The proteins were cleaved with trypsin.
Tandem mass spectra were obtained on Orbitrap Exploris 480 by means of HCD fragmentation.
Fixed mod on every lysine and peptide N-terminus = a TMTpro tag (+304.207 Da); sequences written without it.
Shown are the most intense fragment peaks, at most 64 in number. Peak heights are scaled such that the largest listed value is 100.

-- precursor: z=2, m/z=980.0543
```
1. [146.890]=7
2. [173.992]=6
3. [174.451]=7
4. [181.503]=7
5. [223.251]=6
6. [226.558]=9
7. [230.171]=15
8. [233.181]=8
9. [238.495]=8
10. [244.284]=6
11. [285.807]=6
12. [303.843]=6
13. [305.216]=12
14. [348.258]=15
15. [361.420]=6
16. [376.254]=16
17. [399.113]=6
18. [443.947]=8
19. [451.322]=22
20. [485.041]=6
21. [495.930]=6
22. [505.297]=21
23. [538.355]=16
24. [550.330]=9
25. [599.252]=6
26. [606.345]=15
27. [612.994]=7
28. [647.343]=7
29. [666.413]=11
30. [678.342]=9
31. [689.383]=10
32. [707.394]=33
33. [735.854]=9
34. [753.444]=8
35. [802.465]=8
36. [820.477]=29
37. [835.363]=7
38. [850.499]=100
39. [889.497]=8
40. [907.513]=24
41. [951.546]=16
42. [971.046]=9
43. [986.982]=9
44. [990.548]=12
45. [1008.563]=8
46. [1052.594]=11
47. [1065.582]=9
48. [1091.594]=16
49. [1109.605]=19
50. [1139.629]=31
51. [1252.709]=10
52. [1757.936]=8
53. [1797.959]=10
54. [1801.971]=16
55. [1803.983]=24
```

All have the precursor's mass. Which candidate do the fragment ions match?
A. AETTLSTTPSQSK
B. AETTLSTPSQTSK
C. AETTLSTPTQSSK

Answer: A, AETTLSTTPSQSK.

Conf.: 99%
Peak annotations: 451.322: y1, 538.355: y2, 666.413: y3, 753.444: y4, 850.499: y5, 951.546: y6, 1052.594: y7, 1139.629: y8, 1252.709: y9, 376.254: b1, 505.297: b2, 606.345: b3, 707.394: b4, 820.477: b5, 907.513: b6, 1008.563: b7, 1109.605: b8, 689.383: b4-18, 802.465: b5-18, 889.497: b6-18, 990.548: b7-18, 1091.594: b8-18, 348.258: a1, 971.046: prec-18^2, 305.216: tag ion